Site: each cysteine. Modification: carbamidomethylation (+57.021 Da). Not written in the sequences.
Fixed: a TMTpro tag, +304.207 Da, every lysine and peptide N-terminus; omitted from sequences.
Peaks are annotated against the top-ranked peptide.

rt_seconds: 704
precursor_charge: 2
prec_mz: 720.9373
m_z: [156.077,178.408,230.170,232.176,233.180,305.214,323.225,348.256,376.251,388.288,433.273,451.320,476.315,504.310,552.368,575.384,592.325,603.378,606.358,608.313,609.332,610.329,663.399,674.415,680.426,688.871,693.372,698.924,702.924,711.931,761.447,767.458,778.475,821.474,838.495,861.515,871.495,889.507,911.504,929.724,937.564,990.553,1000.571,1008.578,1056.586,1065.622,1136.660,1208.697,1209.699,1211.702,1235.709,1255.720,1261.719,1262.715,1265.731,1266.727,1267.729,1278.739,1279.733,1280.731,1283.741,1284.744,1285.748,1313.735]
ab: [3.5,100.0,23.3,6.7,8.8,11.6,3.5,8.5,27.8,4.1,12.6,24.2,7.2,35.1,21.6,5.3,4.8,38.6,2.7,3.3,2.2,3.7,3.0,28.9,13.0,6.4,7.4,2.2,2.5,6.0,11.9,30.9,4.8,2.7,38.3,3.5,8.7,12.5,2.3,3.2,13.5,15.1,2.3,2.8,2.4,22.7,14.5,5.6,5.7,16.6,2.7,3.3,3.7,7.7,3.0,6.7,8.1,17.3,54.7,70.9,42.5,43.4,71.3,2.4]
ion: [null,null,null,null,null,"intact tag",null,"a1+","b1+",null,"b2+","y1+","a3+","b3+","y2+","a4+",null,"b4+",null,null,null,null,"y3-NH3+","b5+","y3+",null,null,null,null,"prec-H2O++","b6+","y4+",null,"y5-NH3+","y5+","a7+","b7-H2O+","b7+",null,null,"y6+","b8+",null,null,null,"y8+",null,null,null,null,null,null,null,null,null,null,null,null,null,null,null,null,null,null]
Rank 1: AGAVASQTK
Confidence in the match: confident
Mods: only the fixed ones; Bonds covered: 8 of 8; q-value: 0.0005; Protein: Treacle protein (TCOF1, Q13428); Residues: 323-331; Organism: Homo sapiens; Observed mass: 1439.860 Da; Order not shown by the fragments: none

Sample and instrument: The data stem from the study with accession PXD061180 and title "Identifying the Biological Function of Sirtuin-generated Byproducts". The sample originates from Homo sapiens. Conditions of this sample: strain: HCT116; material: cell lysate; extract: soluble fraction after 48-58 °C heat gradient; multiplexed treatments: water control, O-acetyl-ADP-ribose, ADP-ribose, nicotinamide, NAD, AMP (1 mM each). Proteolytic enzyme: trypsin. Measured on Orbitrap Fusion Lumos (HCD).